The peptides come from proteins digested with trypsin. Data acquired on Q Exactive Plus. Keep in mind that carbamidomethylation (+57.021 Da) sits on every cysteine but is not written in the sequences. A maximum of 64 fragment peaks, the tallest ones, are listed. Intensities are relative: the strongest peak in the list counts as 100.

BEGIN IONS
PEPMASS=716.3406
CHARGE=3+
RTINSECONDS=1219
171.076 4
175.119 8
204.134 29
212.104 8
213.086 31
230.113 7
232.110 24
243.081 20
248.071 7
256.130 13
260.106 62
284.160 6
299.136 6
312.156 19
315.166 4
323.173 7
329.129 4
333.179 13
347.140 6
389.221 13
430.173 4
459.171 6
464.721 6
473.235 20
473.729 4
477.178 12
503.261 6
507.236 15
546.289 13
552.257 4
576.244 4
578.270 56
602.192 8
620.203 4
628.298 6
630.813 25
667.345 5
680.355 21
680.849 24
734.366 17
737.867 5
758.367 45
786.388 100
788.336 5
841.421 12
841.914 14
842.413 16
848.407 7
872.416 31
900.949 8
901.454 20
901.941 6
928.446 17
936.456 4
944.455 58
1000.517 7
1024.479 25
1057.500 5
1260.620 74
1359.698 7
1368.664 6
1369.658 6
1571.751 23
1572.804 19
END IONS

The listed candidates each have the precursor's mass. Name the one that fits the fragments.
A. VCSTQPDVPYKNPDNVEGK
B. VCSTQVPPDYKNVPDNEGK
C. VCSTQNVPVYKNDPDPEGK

A: VCSTQPDVPYKNPDNVEGK. The b and y ion matches total 20 for A, 13 for B and 10 for C.

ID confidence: secure
Explained peaks: [(204.134, "y2"), (212.104, "int(NP)"), (213.086, "int(PD)"), (230.113, "int(TQ)"), (232.110, "a2"), (248.071, "int(CS)"), (260.106, "b2"), (312.156, "int(PDV)"), (315.166, "y3-18"), (329.129, "b3-18"), (333.179, "y3"), (347.140, "b3"), (389.221, "int(PYK)"), (430.173, "b4-18"), (477.178, "int(CSTQ)"), (503.261, "int(PYKN)"), (546.289, "y5"), (576.244, "b5"), (630.813, "y11^2"), (680.355, "y12^2"), (737.867, "y13^2"), (758.367, "y7"), (786.388, "y14^2"), (788.336, "b7"), (841.421, "y15-18^2"), (841.914, "y15-17^2"), (842.413, "y15-17^2 13C"), (872.416, "y8"), (900.949, "y16^2"), (944.455, "y17^2"), (1000.517, "y9"), (1024.479, "y18^2"), (1260.620, "y11"), (1359.698, "y12"), (1571.751, "y14")]
Probably co-isolated: EDCNTCYCTPNGVAACTR [z=3] - y1 175.119, y4 507.236, y5 578.270, b5 620.203, y7 734.366, y8 848.407